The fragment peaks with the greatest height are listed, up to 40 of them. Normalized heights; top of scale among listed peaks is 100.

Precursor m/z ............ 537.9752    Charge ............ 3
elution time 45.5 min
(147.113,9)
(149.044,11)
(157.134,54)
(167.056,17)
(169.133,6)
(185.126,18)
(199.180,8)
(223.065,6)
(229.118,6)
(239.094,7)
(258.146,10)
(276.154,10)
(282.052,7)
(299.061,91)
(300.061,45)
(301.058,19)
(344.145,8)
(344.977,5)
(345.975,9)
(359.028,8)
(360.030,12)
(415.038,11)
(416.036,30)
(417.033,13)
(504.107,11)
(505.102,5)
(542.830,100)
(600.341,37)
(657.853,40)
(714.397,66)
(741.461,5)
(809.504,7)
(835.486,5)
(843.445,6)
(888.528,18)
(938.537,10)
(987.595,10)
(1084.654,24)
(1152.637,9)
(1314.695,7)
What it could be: {"ALLDDPVFRPLVEK": "99%"}
Mods: none | Theoretical neutral mass: 1610.9032 Da | Error: +0.4 ppm | Intensity explained: 54% | Backbone bonds with an ion: 9 of 13 | Measured neutral mass: 1610.904 Da | Residues whose order the peaks leave open: A1-L2, R9-V12
Fragment ions:
(147.113,9) = y1
(149.044,11) = none
(157.134,54) = a2
(167.056,17) = none
(169.133,6) = none
(185.126,18) = b2
(199.180,8) = none
(223.065,6) = none
(229.118,6) = LD internal
(239.094,7) = none
(258.146,10) = y2-H2O
(276.154,10) = y2
(282.052,7) = none
(299.061,91) = none
(300.061,45) = none
(301.058,19) = none
(344.145,8) = LDD internal
(344.977,5) = none
(345.975,9) = none
(359.028,8) = none
(360.030,12) = none
(415.038,11) = none
(416.036,30) = none
(417.033,13) = none
(504.107,11) = none
(505.102,5) = none
(542.830,100) = y9 2+
(600.341,37) = y10 2+
(657.853,40) = y11 2+
(714.397,66) = y12 2+
(741.461,5) = y6
(809.504,7) = none
(835.486,5) = none
(843.445,6) = none
(888.528,18) = y7
(938.537,10) = none
(987.595,10) = y8
(1084.654,24) = y9
(1152.637,9) = none
(1314.695,7) = y11

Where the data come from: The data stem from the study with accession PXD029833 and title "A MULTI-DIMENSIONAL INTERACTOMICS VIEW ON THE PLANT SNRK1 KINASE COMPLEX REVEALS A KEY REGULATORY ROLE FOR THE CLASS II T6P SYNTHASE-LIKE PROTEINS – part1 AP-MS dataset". Source species: Arabidopsis thaliana. The protein sample was treated with trypsin for digestion.